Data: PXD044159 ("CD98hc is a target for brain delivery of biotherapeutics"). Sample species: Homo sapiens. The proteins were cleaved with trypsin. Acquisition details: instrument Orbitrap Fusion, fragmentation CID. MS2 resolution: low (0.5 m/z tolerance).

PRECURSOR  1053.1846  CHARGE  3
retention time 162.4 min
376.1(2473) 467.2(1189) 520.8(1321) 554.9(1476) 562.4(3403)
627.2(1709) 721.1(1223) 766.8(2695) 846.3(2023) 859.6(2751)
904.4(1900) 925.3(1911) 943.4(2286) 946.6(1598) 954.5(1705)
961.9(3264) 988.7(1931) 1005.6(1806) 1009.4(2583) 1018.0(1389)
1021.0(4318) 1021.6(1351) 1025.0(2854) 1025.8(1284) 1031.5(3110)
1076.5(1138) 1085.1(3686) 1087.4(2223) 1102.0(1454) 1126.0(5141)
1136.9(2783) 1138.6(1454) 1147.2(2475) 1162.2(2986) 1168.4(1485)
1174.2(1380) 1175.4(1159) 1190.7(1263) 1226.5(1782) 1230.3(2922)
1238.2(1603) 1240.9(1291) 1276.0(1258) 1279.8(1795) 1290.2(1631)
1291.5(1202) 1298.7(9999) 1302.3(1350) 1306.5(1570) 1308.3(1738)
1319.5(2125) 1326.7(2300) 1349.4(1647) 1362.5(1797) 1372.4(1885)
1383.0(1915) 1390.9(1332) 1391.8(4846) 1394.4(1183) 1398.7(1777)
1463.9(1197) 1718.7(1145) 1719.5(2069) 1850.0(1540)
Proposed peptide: (tmt)-YQAEINDLENLGEMGSGTC(cam)GQVWK(tmt) - strong
Modifications: a TMT 6/10/11-plex tag on the N-terminus, carbamidomethylation on C19 and a TMT 6/10/11-plex tag on K24
Precursor error: +1.8 ppm
Intensity explained: 26%
Precursor neutral mass: 3156.532 Da
Fragment annotation:
y1	376.1
y2	562.4
y5	846.3
y19^2	1162.2
y22^2	1319.5
b4	721.1
b13	1718.7
b14	1850.0
b14^2	925.3
b18^2	1076.5
b22^2	1298.7
b23^2	1391.8
y10-NH3	1291.5